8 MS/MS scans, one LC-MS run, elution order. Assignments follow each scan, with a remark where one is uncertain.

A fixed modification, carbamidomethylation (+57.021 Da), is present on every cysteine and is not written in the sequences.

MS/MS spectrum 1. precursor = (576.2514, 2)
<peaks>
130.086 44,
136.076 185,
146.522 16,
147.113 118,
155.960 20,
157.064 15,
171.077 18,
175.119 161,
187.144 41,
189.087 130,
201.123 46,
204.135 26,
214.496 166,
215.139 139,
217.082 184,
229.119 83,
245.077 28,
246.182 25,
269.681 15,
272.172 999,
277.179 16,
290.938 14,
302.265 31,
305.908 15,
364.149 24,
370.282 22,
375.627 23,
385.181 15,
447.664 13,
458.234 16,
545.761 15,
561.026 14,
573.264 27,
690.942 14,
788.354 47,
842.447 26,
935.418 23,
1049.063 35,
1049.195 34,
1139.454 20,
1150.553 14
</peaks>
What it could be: {"SEFSQDADPR": "99%"}
Molecular formula: C47H70N14O20
Intensity explained: 55%
Bond coverage: 6 of 9
Peptide ends: one end was not made by the enzyme
Assignments:
  175.119 y1
  272.172 y2
  458.234 y4
  573.264 y5
  788.354 y7
  935.418 y8
  217.082 b2
  364.149 b3
  189.087 a2

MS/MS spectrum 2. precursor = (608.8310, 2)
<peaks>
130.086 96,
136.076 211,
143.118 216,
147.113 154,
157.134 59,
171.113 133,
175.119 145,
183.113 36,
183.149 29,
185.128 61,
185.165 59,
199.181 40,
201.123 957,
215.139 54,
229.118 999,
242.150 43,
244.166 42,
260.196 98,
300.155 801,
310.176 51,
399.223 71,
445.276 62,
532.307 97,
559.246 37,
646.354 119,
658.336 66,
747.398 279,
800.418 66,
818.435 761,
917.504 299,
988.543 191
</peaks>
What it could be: {"DLAVATNSGQIK": "99%"}
Molecular formula: C51H89N15O19
Intensity explained: 88%
Bond coverage: 9 of 11
Peptide ends: one end was not made by the enzyme
Assignments:
  147.113 y1
  260.196 y2
  445.276 y4
  532.307 y5
  646.354 y6
  747.398 y7
  818.435 y8
  917.504 y9
  988.543 y10
  229.118 b2
  300.155 b3
  399.223 b4
  130.086 y1-NH3
  800.418 y8-H2O
  201.123 a2
  143.118 int. AV-CO
  157.134 int. LA-CO
  171.113 int. AV
  185.128 int. LA
  242.150 int. QI

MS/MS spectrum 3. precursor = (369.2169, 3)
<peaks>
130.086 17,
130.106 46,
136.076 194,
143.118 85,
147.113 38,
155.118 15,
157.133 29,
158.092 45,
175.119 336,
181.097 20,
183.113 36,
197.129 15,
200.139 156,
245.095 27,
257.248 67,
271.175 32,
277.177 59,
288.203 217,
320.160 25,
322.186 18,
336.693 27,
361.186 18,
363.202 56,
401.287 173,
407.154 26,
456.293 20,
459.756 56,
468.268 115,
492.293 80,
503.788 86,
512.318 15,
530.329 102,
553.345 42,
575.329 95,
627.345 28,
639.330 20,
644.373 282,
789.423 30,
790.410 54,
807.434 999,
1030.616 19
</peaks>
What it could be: {"VAKYNQ(deam)LLR": "98%"}
Molecular formula: C50H84N14O14
Intensity explained: 80%
Bond coverage: 8 of 8
Assignments:
  175.119 y1
  288.203 y2
  401.287 y3
  530.329 y4
  644.373 y5
  807.434 y6
  468.268 y7 2+
  503.788 y8 2+
  158.092 y1-NH3
  271.175 y2-NH3
  512.318 y4-H2O
  627.345 y5-NH3
  790.410 y6-NH3
  459.756 y7-NH3 2+
  143.118 a2
  200.139 int. AK
  363.202 int. AKY
  407.154 int. YNQ(deam)
  136.076 immonium Y

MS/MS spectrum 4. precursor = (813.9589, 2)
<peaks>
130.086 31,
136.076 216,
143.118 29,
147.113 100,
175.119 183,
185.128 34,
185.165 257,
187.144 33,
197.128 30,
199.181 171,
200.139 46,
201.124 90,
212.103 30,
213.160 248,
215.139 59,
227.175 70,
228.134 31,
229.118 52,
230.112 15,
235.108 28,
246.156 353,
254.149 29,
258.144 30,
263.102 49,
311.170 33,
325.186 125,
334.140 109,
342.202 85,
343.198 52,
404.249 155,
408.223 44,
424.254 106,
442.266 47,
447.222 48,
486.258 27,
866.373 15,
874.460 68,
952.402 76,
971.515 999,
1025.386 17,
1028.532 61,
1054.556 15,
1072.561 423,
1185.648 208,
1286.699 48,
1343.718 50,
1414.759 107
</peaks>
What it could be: {"VLAGTITPGTELIN(deam)AR": "99%"}
Molecular formula: C71H123N19O24
Intensity explained: 75%
Bond coverage: 9 of 15
Assignments:
  175.119 y1
  246.156 y2
  874.460 y8
  971.515 y9
  486.258 y9 2+
  1072.561 y10
  1185.648 y11
  1286.699 y12
  1343.718 y13
  1414.759 y14
  213.160 b2
  442.266 b5
  1054.556 y10-H2O
  424.254 b5-H2O
  185.165 a2
  185.128 int. LA
  187.144 int. TI-CO
  197.128 int. TI-H2O
  199.181 int. LI-CO
  201.124 int. IN(deam)-CO
  212.103 int. AGT-H2O
  215.139 int. TI
  227.175 int. LI
  229.118 int. IN(deam)
  230.112 int. AGT
  342.202 int. LIN(deam)
  343.198 int. LAGT

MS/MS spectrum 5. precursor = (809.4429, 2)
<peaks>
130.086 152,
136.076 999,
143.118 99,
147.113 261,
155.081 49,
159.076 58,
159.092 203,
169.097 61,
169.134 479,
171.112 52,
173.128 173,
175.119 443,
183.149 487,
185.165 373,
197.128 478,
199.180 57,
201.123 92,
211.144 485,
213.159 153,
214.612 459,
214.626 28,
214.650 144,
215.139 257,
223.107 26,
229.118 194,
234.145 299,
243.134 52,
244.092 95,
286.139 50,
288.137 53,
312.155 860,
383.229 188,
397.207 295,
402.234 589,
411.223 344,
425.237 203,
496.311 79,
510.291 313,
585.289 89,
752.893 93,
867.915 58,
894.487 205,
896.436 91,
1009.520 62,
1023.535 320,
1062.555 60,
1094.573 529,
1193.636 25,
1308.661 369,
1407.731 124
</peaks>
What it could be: not identified

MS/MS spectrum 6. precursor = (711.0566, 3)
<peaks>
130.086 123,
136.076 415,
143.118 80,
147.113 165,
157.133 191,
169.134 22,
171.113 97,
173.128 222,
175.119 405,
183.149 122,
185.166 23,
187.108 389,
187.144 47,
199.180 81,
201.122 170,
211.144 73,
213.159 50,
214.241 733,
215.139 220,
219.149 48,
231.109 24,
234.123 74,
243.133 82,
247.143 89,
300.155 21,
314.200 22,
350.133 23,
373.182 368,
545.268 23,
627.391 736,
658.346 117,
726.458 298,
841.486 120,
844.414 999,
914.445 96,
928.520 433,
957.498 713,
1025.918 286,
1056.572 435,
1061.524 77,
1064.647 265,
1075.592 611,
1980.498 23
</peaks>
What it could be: {"RTN(deam)TALADLVFSDVPGRVAK": "98%"}
Molecular formula: C93H155N27O30
Intensity explained: 60%
Bond coverage: 11 of 19
Assignments:
  147.113 y1
  627.391 y6
  314.200 y6 2+
  726.458 y7
  841.486 y8
  928.520 y9
  1075.592 y10
  373.182 b3
  545.268 b5
  658.346 b6
  844.414 b8
  957.498 b9
  1056.572 b10
  130.086 y1-NH3
  201.122 y2-NH3
  143.118 int. VA-CO
  171.113 int. VA
  185.166 int. LV-CO
  213.159 int. LV
  219.149 int. VF-CO
  247.143 int. VF
  300.155 int. LAD
  350.133 int. FSD

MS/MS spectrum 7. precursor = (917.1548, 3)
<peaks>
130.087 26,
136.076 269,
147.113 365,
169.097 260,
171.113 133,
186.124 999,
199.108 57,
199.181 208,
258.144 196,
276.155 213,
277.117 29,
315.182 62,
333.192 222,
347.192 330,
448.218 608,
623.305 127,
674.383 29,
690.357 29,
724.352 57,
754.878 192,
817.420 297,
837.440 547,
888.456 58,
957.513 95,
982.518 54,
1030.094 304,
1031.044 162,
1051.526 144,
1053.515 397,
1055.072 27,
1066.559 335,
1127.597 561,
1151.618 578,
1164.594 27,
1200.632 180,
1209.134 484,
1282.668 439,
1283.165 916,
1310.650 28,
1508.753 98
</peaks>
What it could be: {"GKFDGLAVRVPTPTGSLTDLTFQ(deam)AEK": "98%"}
Molecular formula: C123H197N31O40
Intensity explained: 78%
Bond coverage: 14 of 25
Assignments:
  147.113 y1
  276.155 y2
  347.192 y3
  623.305 y5
  724.352 y6
  837.440 y7
  1053.515 y9
  1310.650 y12
  1508.753 y14
  754.878 y14 2+
  1031.044 y19 2+
  1066.559 y20 2+
  1151.618 y22 2+
  1209.134 y23 2+
  1282.668 y24 2+
  186.124 b2
  333.192 b3
  448.218 b4
  130.087 y1-NH3
  258.144 y2-H2O
  169.097 b2-NH3
  315.182 b3-H2O
  1055.072 b21-H2O 2+
  171.113 int. GL
  199.108 int. PT
  277.117 int. FQ(deam)
  1283.165 y24 2+ iso1

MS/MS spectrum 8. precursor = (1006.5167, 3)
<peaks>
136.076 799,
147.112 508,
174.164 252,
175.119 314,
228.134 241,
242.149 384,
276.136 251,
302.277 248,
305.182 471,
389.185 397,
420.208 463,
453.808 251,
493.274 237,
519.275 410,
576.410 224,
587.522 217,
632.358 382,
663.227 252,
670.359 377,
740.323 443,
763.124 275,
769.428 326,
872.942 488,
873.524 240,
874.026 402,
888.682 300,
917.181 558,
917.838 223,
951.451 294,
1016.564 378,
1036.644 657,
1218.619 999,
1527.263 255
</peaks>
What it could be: {"ALGM(ox)PAIVGTGQEVTDQLSDGDIVLVDGTK with an M+2 precursor": "85%"}
Molecular formula: C128H215N33O48S
Intensity explained: 43%
Bond coverage: 11 of 29
Assignments:
  147.112 y1
  305.182 y3
  420.208 y4
  519.275 y5
  632.358 y6
  1016.564 y10
  1218.619 y12
  242.149 b3
  389.185 b4
  670.359 b7
  769.428 b8
  493.274 b6-CH4SO

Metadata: Protease for the digest: trypsin. Data acquired on Q Exactive.